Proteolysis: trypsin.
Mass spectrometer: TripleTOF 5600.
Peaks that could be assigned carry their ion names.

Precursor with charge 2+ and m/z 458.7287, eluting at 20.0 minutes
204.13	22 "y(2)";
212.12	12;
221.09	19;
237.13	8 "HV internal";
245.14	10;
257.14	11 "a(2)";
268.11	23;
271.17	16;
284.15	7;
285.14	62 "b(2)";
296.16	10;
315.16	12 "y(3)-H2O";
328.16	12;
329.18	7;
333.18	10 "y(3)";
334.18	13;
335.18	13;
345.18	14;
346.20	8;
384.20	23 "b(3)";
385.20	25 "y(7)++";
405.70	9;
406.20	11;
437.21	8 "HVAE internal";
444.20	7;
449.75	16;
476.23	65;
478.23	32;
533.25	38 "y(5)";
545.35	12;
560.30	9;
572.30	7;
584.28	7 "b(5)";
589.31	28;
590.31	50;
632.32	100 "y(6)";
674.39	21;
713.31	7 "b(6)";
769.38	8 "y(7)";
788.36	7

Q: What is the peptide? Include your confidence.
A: FHVAEEGK
Match confidence: 99%

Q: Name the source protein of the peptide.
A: Phosphoglycerate kinase (pgk1, A0A8C7TXB7), residues 124 to 131; it is shared, with other genes numbering 2.

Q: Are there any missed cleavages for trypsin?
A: None present.